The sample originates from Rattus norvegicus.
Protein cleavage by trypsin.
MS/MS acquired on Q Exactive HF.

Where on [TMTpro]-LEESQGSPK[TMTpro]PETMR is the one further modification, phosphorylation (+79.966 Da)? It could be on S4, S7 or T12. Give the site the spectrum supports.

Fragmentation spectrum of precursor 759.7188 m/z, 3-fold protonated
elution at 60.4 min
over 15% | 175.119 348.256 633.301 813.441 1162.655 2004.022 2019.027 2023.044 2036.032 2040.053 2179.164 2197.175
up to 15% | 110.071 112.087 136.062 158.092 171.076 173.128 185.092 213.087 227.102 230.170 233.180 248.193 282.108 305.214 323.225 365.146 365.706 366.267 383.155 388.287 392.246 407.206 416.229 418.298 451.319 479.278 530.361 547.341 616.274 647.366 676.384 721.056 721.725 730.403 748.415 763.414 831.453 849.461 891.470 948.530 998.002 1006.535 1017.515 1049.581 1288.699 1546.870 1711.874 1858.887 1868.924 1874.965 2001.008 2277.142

With the modification on S7 there is a fit to b4 at 763.414 and b5 at 891.470; with it on S4 there is not. A fit to y3 at 407.206, y5 at 633.301 and y7 at 1162.655 is obtained with S7 and not with T12. Site assignment: S7 ([TMTpro]-LEESQGS[Phospho]PK[TMTpro]PETMR).

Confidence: firm
Labelled peaks: 175.119 [y1], 407.206 [y3], 633.301 [y5], 1162.655 [y7], 418.298 [b1], 547.341 [b2], 676.384 [b3], 763.414 [b4], 891.470 [b5], 158.092 [y1-NH3], 616.274 [y5-NH3], 1288.699 [y9-H3PO4], 1017.515 [b7-H3PO4], 1546.870 [b9-H3PO4], 2277.142 [p], 112.087 [immonium R-NH3], 305.214 [intact tag]